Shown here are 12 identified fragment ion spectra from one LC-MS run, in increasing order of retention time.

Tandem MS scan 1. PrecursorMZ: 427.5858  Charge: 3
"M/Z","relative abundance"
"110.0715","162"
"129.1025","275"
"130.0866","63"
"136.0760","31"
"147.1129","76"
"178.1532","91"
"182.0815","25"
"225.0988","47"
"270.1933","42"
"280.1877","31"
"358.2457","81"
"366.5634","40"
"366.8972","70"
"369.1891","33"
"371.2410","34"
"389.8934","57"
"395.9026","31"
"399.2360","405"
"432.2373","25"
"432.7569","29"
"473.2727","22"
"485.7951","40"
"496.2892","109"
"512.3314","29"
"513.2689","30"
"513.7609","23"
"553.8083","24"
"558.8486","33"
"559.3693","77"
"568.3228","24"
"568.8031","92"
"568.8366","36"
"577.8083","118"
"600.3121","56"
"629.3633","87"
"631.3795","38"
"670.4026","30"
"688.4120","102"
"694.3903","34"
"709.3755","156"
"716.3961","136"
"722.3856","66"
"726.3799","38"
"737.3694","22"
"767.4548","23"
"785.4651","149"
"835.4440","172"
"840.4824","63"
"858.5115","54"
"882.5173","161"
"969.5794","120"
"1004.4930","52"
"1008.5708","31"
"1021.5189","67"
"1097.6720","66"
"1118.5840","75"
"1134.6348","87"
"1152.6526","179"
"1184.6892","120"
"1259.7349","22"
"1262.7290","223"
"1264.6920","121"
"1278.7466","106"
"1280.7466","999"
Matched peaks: 147.1129 = y1 +K; 559.3693 = y4 +QRK; 280.1877 = y4++; 688.4120 = y5 +E; 785.4651 = y6 +P; 882.5173 = y7 +P; 270.1933 = b2 +RL; 399.2360 = b3 +E; 496.2892 = b4 +P; 722.3856 = b6 +PE; 1134.6348 = b9 +QRK; 129.1025 = y1-H2O; 130.0866 = y1-NH3; 670.4026 = y5-H2O; 767.4548 = y6-H2O; 432.7569 = y7-H2O++; 371.2410 = a3; 694.3903 = a6; 1280.7466 = precursor
Potential peptides:
1) RLEPPEQRKK (99%)
Precursor mass error: -0.4 ppm; Neutral mass: 1279.736 Da

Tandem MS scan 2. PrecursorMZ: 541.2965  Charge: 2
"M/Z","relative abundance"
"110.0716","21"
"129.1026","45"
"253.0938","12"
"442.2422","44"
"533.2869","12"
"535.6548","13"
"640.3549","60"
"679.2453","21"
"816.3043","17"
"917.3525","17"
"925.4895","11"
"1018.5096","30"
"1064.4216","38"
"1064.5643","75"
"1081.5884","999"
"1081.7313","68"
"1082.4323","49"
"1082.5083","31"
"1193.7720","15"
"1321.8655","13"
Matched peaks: 640.3549 = y5; 925.4895 = y8 +VAD; 442.2422 = b4; 1081.5884 = precursor; 110.0716 = immonium H
Potential peptides:
1) RVADHIQSR (90%)
Precursor mass error: -0.4 ppm; Neutral mass: 1080.578 Da

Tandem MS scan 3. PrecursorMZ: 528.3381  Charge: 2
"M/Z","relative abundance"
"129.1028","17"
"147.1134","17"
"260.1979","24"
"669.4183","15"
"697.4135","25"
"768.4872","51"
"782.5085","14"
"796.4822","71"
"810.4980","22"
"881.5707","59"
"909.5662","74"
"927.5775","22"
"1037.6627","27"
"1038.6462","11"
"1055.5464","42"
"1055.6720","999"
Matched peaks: 147.1134 = y1 +K; 260.1979 = y2 +L; 697.4135 = b6; 796.4822 = b7 +V; 909.5662 = b8 +L; 129.1028 = y1-H2O; 669.4183 = a6; 768.4872 = a7; 881.5707 = a8; 1055.6720 = precursor
Potential peptides:
1) RQKQGVVLK (90%)
Precursor mass error: +0.5 ppm; Neutral mass: 1054.662 Da

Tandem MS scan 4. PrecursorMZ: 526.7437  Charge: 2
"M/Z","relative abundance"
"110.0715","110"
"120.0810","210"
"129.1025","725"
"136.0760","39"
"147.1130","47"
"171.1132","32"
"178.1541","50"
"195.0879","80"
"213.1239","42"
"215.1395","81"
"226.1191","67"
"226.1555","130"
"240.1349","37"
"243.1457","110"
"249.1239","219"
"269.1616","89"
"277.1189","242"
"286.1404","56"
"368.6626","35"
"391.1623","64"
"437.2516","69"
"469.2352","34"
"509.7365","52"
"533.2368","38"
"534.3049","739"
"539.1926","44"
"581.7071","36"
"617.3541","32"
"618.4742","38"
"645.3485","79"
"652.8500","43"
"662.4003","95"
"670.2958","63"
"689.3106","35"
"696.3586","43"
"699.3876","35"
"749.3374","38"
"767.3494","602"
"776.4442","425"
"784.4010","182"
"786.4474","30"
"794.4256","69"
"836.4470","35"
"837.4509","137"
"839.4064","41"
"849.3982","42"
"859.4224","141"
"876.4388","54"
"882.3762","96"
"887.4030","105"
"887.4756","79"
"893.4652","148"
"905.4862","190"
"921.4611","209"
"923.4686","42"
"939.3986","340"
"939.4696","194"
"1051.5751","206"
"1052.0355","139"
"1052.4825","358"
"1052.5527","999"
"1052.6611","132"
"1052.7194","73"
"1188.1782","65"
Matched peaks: 533.2368 = y4; 670.2958 = y5 +H; 767.3494 = y6 +P; 882.3762 = y7 +D; 939.3986 = y8 +G; 171.1132 = b2 +IG; 286.1404 = b3 +D; 887.4030 = b8; 277.1189 = y2-H2O; 749.3374 = y6-H2O; 1052.4825 = precursor; 110.0715 = immonium H; 120.0810 = immonium F
Potential peptides:
1) IGDPHTHEF (99%)
Precursor mass error: +0.5 ppm; Neutral mass: 1051.473 Da
Probable co-eluting peptide: FENKPPAHI, charge 2, m/z 526.78; its peaks: 269.1616 = y2; 391.1623 = b3; 437.2516 = y4; 534.3049 = y5; 662.4003 = y6; 776.4442 = y7; 784.4010 = b7; 905.4862 = y8; 921.4611 = b8

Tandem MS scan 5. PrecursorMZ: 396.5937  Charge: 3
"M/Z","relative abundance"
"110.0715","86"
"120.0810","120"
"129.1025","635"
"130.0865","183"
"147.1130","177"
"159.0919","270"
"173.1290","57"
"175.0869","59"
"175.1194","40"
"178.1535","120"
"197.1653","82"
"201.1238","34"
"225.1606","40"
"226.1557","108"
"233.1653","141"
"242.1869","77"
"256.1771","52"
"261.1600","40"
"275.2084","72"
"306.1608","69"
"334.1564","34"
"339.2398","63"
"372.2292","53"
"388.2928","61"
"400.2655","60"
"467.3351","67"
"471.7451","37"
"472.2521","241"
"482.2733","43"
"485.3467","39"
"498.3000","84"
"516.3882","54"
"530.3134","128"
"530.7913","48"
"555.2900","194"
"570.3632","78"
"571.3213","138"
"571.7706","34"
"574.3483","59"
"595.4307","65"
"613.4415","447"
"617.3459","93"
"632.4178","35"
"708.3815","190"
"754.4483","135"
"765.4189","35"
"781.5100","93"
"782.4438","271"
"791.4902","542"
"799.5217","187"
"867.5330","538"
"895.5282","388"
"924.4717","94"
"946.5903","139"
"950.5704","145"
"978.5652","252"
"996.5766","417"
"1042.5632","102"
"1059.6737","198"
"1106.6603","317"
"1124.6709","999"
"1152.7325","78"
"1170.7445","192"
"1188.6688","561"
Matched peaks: 147.1130 = y1 +K; 275.2084 = y2 +K; 388.2928 = y3 +I; 516.3882 = y4 +K; 613.4415 = y5 +P; 799.5217 = y6 +W; 400.2655 = y6++; 946.5903 = y7 +F; 1059.6737 = y8 +L; 242.1869 = b2 +KL; 129.1025 = y1-H2O; 130.0865 = y1-NH3; 225.1606 = b2-NH3; 372.2292 = b3-NH3; 339.2398 = internal PKI; 467.3351 = internal PKIK; 120.0810 = immonium F; 159.0919 = immonium W
Potential peptides:
1) KLFWPKIKK (99%)
Precursor mass error: +0.2 ppm; Neutral mass: 1186.759 Da
Probable co-eluting peptide: RISDVHFSVK, charge 3, m/z 396.56; its peaks: 472.2521 = b4; 571.3213 = b5; 617.3459 = y5; 708.3815 = b6

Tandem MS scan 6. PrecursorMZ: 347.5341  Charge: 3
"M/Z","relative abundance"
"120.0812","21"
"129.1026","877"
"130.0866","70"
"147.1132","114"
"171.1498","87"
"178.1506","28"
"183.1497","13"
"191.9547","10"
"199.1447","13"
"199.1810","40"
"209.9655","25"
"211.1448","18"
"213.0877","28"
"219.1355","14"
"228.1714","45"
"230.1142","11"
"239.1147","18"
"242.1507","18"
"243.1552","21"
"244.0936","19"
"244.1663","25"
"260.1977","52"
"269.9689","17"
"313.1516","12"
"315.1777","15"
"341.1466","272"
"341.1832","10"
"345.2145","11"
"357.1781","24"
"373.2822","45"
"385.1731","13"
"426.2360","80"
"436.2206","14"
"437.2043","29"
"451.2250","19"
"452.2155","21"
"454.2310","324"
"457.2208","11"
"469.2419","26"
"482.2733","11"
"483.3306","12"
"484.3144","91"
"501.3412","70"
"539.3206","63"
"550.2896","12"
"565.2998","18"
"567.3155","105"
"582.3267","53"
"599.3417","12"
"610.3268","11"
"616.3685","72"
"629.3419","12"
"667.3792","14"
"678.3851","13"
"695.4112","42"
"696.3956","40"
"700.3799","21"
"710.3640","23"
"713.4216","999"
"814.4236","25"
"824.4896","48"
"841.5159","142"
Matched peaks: 147.1132 = y1 +K; 244.1663 = y2 +P; 345.2145 = y3 +T; 482.2733 = y4 +H; 629.3419 = y5 +F; 315.1777 = y5++; 700.3799 = y6 +A; 814.4236 = y7 +N; 129.1026 = y1-H2O; 130.0866 = y1-NH3; 199.1810 = a2; 120.0812 = immonium F
Potential peptides:
1) LINAFHTPK (90%)
Precursor mass error: -1.0 ppm; Neutral mass: 1039.580 Da

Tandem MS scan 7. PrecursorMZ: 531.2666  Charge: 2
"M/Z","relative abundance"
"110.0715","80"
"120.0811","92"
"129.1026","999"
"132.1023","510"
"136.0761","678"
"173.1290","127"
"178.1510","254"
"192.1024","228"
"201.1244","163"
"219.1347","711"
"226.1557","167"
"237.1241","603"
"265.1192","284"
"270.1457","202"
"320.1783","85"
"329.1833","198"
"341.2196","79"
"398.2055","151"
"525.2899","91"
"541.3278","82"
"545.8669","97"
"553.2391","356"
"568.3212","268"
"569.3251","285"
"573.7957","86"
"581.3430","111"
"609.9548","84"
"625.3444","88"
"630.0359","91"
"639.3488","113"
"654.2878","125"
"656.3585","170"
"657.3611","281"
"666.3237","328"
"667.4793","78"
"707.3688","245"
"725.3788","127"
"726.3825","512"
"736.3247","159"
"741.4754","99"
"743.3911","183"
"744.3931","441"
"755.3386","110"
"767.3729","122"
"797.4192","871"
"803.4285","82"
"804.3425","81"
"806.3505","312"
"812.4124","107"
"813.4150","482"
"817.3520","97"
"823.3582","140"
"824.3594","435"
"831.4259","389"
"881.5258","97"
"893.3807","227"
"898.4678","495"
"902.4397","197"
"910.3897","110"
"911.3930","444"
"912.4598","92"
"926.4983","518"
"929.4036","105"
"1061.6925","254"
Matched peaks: 132.1023 = y1 +L; 581.3430 = y5; 797.4192 = y7 +SE; 898.4678 = y8 +T; 265.1192 = b2 +YT; 817.3520 = b7; 237.1241 = a2; 110.0715 = immonium H; 136.0761 = immonium Y
Potential peptides:
1) YTSEAHQIL (99%)
Precursor mass error: -0.3 ppm; Neutral mass: 1060.519 Da

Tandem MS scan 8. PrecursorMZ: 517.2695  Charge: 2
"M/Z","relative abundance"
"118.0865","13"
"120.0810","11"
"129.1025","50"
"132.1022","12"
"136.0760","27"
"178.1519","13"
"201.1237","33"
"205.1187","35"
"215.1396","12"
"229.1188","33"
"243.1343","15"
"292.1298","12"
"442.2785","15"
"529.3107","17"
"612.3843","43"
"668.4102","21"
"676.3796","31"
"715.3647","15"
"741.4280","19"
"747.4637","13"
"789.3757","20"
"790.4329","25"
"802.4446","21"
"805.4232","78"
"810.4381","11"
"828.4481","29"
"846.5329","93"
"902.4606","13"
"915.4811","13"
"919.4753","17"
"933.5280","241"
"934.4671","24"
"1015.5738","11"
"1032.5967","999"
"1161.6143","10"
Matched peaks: 118.0865 = y1 +V; 442.2785 = y4 +PRA; 529.3107 = y5 +S; 676.3796 = y6 +F; 805.4232 = y7 +E; 934.4671 = y8 +E; 229.1188 = b2 +VE; 201.1237 = a2; 120.0810 = immonium F
Potential peptides:
1) VEEFSPRAV (90%)
Precursor mass error: +0.4 ppm; Neutral mass: 1032.524 Da

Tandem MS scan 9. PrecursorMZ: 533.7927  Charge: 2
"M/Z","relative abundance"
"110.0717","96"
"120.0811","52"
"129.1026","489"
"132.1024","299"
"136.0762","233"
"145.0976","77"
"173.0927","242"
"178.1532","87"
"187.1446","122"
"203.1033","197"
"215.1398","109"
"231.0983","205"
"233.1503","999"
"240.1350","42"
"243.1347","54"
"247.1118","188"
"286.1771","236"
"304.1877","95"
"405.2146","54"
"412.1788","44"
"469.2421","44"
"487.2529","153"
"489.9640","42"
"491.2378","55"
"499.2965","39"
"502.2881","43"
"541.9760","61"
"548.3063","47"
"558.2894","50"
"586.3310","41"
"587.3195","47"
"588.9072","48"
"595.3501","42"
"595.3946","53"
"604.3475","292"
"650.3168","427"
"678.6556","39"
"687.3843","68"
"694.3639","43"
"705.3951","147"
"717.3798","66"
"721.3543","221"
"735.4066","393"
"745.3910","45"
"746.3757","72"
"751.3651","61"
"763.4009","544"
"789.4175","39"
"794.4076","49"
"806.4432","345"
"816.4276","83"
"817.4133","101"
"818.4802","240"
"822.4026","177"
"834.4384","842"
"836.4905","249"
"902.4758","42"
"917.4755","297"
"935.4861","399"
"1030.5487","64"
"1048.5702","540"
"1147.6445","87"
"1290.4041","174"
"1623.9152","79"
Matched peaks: 132.1024 = y1 +I; 233.1503 = y2 +T; 304.1877 = y3 +A; 836.4905 = y7; 231.0983 = b2 +TE; 487.2529 = b4 +KQ; 650.3168 = b5 +Y; 763.4009 = b6 +I; 834.4384 = b7 +A; 935.4861 = b8 +T; 215.1398 = y2-H2O; 286.1771 = y3-H2O; 818.4802 = y7-H2O; 469.2421 = b4-H2O; 745.3910 = b6-H2O; 746.3757 = b6-NH3; 816.4276 = b7-H2O; 817.4133 = b7-NH3; 917.4755 = b8-H2O; 203.1033 = a2; 735.4066 = a6; 806.4432 = a7; 145.0976 = internal AT-CO; 173.0927 = internal AT; 405.2146 = internal QYI; 136.0762 = immonium Y
Potential peptides:
1) TEKQYIATI (99%)
Precursor mass error: +0.2 ppm; Neutral mass: 1065.571 Da

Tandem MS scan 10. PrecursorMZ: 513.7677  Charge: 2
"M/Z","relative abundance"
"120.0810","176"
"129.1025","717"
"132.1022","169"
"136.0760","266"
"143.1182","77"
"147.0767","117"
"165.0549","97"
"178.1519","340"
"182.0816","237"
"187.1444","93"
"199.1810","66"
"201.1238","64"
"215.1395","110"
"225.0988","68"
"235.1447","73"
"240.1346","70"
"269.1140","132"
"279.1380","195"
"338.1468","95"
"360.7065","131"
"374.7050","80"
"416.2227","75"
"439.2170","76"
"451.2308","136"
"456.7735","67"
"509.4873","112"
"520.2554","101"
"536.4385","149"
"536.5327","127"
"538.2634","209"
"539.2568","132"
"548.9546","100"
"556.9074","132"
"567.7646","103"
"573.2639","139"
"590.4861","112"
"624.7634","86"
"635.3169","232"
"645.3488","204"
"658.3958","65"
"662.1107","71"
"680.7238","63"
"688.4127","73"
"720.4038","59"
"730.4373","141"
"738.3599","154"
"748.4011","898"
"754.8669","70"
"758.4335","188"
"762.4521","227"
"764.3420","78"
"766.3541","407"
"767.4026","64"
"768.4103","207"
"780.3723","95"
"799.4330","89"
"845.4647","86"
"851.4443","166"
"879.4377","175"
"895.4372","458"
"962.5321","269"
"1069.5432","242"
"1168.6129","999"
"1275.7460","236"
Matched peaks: 132.1022 = y1 +L; 279.1380 = y2 +M[+15.9949]; 338.1468 = b3 +AEH; 451.2308 = b4 +L; 538.2634 = b5 +S; 635.3169 = b6 +P; 748.4011 = b7 +L; 374.7050 = b7++; 895.4372 = b8 +M[+15.9949]; 215.1395 = y2-CH4SO; 762.4521 = y7-CH4SO; 520.2554 = b5-H2O; 439.2170 = b8-H2O++; 720.4038 = a7
Potential peptides:
1) AEHLSPLM[+15.9949]L (99%)
Precursor mass error: -0.7 ppm; Neutral mass: 1025.521 Da

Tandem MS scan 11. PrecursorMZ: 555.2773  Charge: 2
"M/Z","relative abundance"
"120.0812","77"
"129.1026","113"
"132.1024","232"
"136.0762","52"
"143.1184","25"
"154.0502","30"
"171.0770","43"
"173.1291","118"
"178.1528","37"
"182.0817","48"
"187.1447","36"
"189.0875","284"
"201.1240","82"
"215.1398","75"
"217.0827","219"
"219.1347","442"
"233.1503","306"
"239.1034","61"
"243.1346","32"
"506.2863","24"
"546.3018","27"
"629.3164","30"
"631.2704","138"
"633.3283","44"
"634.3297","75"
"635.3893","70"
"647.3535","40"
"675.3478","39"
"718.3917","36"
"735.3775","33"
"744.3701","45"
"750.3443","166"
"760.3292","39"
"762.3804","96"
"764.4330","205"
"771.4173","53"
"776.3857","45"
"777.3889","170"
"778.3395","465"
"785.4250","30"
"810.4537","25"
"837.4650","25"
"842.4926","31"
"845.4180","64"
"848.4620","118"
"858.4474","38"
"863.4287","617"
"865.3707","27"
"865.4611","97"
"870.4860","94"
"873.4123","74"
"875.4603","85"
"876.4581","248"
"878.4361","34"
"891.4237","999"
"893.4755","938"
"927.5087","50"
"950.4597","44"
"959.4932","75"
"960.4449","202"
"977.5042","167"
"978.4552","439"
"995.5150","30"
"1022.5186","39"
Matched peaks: 132.1024 = y1 +I; 219.1347 = y2 +S; 635.3893 = y5 +RFI; 764.4330 = y6 +E; 893.4755 = y7 +E; 1022.5186 = y8 +E; 217.0827 = b2 +SE; 631.2704 = b5 +EER; 778.3395 = b6 +F; 891.4237 = b7 +I; 978.4552 = b8 +S; 201.1240 = y2-H2O; 875.4603 = y7-H2O; 760.3292 = b6-H2O; 873.4123 = b7-H2O; 960.4449 = b8-H2O; 189.0875 = a2; 750.3443 = a6; 863.4287 = a7; 950.4597 = a8; 546.3018 = internal ERFI; 120.0812 = immonium F
Potential peptides:
1) SEEERFISI (99%)
Precursor mass error: -0.0 ppm; Neutral mass: 1108.540 Da

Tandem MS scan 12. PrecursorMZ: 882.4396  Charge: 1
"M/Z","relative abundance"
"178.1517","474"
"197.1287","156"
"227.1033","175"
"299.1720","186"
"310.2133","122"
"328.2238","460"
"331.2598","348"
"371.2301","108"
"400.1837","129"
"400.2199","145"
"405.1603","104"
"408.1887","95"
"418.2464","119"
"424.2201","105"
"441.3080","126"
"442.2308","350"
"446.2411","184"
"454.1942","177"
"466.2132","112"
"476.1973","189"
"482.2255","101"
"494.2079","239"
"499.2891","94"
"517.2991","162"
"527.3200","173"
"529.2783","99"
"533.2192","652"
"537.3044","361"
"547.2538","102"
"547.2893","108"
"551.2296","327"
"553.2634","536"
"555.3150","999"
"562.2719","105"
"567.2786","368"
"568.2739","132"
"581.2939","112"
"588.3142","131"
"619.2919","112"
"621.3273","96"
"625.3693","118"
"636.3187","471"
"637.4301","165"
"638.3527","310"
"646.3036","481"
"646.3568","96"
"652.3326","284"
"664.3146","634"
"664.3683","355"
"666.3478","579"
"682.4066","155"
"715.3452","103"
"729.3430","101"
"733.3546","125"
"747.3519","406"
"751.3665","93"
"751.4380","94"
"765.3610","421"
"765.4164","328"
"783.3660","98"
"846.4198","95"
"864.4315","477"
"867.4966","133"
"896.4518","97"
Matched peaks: 517.2991 = y6; 664.3683 = y7 +F; 494.2079 = b5; 551.2296 = b6 +G; 664.3146 = b7 +L; 765.3610 = b8 +T; 371.2301 = y4-H2O; 499.2891 = y6-H2O; 646.3568 = y7-H2O; 405.1603 = b4-H2O; 476.1973 = b5-H2O; 533.2192 = b6-H2O; 646.3036 = b7-H2O; 747.3519 = b8-H2O; 466.2132 = a5; 636.3187 = a7; 864.4315 = precursor-H2O; 299.1720 = internal GAGL
Potential peptides:
1) SMFGAGLTV (99%)
Precursor mass error: +0.7 ppm; Neutral mass: 881.432 Da

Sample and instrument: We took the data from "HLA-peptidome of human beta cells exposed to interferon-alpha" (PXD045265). Material from Homo sapiens was analysed. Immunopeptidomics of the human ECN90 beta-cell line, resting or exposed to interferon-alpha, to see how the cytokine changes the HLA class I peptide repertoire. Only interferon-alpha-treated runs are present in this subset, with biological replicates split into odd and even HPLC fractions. HLA-I immunoprecipitation with W6/32 antibody, peptides eluted in 10% acetic acid, fractionated by RP-HPLC (odd/even pools), analysed on Ultimate 3000 RSLCnano with Fusion Lumos, C18 column, DDA, label-free. Experimental condition: strain: ECN90 beta-cell line; material: pancreatic beta cells; treatment: interferon-alpha; fraction: odd HPLC fractions pool. Data were acquired on peptides that had not been treated with a protease.